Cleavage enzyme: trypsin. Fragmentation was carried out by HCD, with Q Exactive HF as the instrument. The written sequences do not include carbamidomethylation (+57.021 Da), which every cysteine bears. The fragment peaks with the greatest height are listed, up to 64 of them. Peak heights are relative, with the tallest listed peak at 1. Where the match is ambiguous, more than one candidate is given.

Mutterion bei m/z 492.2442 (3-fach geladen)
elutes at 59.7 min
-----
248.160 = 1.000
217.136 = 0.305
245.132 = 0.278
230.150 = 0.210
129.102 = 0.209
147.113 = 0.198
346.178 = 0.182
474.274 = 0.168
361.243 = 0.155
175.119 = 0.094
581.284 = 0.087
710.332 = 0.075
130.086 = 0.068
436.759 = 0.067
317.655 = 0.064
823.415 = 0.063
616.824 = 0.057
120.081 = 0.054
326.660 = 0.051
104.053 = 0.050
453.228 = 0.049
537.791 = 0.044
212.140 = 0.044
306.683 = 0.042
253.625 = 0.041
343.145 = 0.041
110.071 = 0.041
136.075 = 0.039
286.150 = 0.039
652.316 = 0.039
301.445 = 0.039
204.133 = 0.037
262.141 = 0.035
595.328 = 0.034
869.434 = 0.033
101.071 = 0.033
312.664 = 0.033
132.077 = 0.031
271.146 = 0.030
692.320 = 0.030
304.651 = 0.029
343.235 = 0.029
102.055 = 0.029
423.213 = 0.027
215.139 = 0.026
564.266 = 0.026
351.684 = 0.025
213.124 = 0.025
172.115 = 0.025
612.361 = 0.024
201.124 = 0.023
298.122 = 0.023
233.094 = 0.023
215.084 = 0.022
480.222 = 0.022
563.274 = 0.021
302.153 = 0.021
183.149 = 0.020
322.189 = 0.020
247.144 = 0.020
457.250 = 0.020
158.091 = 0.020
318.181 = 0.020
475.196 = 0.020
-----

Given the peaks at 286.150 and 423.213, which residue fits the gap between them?
The gap amounts to 137.063; the matching residue is histidine (H) at residue mass 137.059.

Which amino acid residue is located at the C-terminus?
Arginine [R].

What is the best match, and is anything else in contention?
ERHTQLEQMFR, 99%

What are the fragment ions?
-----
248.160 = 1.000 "unassigned"
217.136 = 0.305 "unassigned"
245.132 = 0.278 "unassigned"
230.150 = 0.210 "unassigned"
129.102 = 0.209 "unassigned"
147.113 = 0.198 "unassigned"
346.178 = 0.182 "unassigned"
474.274 = 0.168 "unassigned"
361.243 = 0.155 "unassigned"
175.119 = 0.094 "y1"
581.284 = 0.087 "y4"
710.332 = 0.075 "y5"
130.086 = 0.068 "unassigned"
436.759 = 0.067 "unassigned"
317.655 = 0.064 "b5-18(2+)"
823.415 = 0.063 "y6"
616.824 = 0.057 "unassigned"
120.081 = 0.054 "imm(F)"
326.660 = 0.051 "b5(2+)"
104.053 = 0.050 "imm(M)"
453.228 = 0.049 "y3"
537.791 = 0.044 "unassigned"
212.140 = 0.044 "unassigned"
306.683 = 0.042 "unassigned"
253.625 = 0.041 "b4-18(2+)"
343.145 = 0.041 "unassigned"
110.071 = 0.041 "imm(H)"
136.075 = 0.039 "unassigned"
286.150 = 0.039 "b2"
652.316 = 0.039 "b5"
301.445 = 0.039 "unassigned"
204.133 = 0.037 "unassigned"
262.141 = 0.035 "unassigned"
595.328 = 0.034 "unassigned"
869.434 = 0.033 "unassigned"
101.071 = 0.033 "imm(Q)"
312.664 = 0.033 "unassigned"
132.077 = 0.031 "unassigned"
271.146 = 0.030 "unassigned"
692.320 = 0.030 "y5-18"
304.651 = 0.029 "unassigned"
343.235 = 0.029 "unassigned"
102.055 = 0.029 "a1"
423.213 = 0.027 "b3"
215.139 = 0.026 "unassigned"
564.266 = 0.026 "y4-17"
351.684 = 0.025 "unassigned"
213.124 = 0.025 "unassigned"
172.115 = 0.025 "unassigned"
612.361 = 0.024 "unassigned"
201.124 = 0.023 "unassigned"
298.122 = 0.023 "unassigned"
233.094 = 0.023 "unassigned"
215.084 = 0.022 "unassigned"
480.222 = 0.022 "unassigned"
563.274 = 0.021 "y4-18"
302.153 = 0.021 "unassigned"
183.149 = 0.020 "unassigned"
322.189 = 0.020 "y2"
247.144 = 0.020 "unassigned"
457.250 = 0.020 "unassigned"
158.091 = 0.020 "y1-17"
318.181 = 0.020 "unassigned"
475.196 = 0.020 "unassigned"
-----

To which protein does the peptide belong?
Ribosome maturation protein SBDS (SBDS, A0A4X1SX17), residues 141 to 151; the same sequence is also encoded elsewhere (other genes: 1).

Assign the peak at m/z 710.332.
The ion y5 accounts for m/z 710.332: the last 5 residues (EQMFR), charge 1+.

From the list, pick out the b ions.
b2, b3 and b5.